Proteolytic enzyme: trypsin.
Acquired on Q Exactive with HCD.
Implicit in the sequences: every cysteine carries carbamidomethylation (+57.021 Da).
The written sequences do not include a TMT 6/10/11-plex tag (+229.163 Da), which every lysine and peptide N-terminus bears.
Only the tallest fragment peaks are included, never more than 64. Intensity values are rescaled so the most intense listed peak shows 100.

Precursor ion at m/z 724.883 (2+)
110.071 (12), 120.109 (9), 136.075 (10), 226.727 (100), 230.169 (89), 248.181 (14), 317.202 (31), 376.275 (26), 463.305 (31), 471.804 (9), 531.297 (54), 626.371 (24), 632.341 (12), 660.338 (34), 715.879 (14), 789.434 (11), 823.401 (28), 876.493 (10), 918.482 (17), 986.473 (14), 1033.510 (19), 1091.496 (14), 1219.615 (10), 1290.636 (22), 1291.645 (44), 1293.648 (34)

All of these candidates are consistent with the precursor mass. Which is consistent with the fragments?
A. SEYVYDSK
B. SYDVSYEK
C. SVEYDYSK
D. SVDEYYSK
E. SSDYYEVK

D, which is SVDEYYSK. Matched b and y ions: 4 for A, 2 for B, 7 for C, 11 for D and 2 for E.

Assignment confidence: high, 99%
Ions assigned: 136.08 [Imm-Y], 230.17 [whole tag], 317.20 [b1], 376.28 [y1], 463.31 [y2], 531.30 [b3], 626.37 [y3], 632.34 [a4], 660.34 [b4], 715.88 [precursor-H2O^2+], 789.43 [y4], 823.40 [b5], 918.48 [y5], 986.47 [b6], 1033.51 [y6]